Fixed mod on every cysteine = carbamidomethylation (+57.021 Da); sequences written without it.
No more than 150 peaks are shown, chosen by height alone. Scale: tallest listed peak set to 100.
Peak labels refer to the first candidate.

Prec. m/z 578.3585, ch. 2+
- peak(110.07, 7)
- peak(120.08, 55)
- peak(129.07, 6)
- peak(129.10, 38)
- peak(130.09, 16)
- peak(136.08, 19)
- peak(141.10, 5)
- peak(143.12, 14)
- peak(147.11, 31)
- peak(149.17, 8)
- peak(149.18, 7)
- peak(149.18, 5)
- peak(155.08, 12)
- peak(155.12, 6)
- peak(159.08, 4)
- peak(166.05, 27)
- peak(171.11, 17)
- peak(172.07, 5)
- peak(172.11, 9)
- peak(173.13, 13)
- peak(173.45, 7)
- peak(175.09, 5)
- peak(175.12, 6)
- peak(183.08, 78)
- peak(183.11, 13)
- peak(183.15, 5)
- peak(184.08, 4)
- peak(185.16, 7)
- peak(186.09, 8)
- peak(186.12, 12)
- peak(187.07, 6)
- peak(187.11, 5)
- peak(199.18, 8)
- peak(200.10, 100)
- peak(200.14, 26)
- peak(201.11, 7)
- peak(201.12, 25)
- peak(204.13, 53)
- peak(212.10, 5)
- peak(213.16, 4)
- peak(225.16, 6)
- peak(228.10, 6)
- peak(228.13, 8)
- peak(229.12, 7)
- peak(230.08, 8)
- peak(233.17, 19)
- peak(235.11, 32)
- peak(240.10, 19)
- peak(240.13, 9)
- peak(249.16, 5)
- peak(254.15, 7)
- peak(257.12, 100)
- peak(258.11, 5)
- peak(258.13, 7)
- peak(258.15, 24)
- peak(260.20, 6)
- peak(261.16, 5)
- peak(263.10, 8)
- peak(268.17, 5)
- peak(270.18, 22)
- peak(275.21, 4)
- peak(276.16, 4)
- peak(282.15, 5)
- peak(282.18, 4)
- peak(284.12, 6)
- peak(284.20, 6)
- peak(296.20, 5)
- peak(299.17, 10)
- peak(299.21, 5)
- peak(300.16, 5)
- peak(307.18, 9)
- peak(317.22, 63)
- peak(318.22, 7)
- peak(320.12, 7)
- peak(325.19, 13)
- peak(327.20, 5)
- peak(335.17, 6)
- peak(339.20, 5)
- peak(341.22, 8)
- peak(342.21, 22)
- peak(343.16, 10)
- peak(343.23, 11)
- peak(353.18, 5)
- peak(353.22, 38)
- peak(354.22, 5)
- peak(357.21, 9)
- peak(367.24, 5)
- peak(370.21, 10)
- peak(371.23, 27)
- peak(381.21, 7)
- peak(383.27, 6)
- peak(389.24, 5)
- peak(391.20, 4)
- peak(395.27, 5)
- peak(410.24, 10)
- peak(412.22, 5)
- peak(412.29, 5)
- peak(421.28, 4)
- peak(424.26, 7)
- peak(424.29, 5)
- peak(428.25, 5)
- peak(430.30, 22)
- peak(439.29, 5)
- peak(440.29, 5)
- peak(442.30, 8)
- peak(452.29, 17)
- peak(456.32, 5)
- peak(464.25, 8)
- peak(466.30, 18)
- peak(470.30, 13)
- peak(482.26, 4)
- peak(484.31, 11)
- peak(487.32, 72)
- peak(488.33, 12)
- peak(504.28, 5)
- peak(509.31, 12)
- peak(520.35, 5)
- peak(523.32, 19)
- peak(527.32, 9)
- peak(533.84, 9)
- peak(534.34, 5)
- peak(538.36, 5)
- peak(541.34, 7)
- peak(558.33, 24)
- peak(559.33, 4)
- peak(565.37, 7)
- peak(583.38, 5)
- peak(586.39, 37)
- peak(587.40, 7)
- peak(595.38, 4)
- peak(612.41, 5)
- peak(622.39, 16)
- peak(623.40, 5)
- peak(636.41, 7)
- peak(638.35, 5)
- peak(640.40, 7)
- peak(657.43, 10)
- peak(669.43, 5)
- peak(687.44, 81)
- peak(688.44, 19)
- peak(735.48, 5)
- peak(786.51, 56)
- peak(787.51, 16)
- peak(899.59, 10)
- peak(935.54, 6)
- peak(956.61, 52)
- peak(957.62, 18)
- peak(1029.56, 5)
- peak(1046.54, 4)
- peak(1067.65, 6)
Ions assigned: 147.11 y1 | 204.13 y2 | 317.22 y3 | 430.30 y4 | 487.32 y5 | 586.39 y6 | 687.44 y7 | 786.51 y8 | 899.59 y9 | 956.61 y10 | 200.10 b2 | 257.12 b3 | 370.21 b4 | 129.10 y1-H2O | 130.09 y1-NH3 | 186.12 y2-H2O | 187.11 y2-NH3 | 299.21 y3-H2O | 412.29 y4-H2O | 470.30 y5-NH3 | 669.43 y7-H2O | 1067.65 y11-NH3 | 533.84 y11-H2O^2 | 183.08 b2-NH3 | 240.10 b3-NH3 | 353.18 b4-NH3 | 172.11 a2 | 342.21 a4 | 143.12 internal GL-CO | 171.11 internal GL | 173.13 internal VT-CO | 183.11 internal VT-H2O | 185.16 internal LV-CO | 186.09 internal QG | 201.12 internal VT | 213.16 internal LV | 240.13 internal TVG-H2O | 258.15 internal TVG | 270.18 internal GLV | 284.20 internal GLL | 299.17 internal QGL | 341.22 internal GLLG | 357.21 internal VTVG | 371.23 internal GLVT | 383.27 internal VGLL | 184.08 b2-NH3 isotope | 201.11 b2 isotope | 258.13 b3 isotope | 318.22 y3 isotope | 488.33 y5 isotope | 534.34 y11-H2O^2 isotope | 587.40 y6 isotope | 688.44 y7 isotope | 787.51 y8 isotope | 957.62 y10 isotope
Leading candidate: AQGLVTVGLLGK (99%)
Elemental formula: C52H94N14O15
Calculated monoisotopic mass: 1154.7023 Da
Mass error: +0.1 ppm
Bonds covered: 10 of 11
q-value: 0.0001
Protein match: Phosphoheptose isomerase (gmhA, Q8R6A2)
Residues: 133-144
Taxon: Fusobacterium nucleatum

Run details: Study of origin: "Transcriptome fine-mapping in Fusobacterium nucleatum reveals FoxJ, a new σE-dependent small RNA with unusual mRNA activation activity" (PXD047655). The analysed material came from Fusobacterium nucleatum subsp. nucleatum ATCC 23726. Enzyme used for proteolysis: trypsin. These are HCD spectra acquired on Orbitrap Fusion.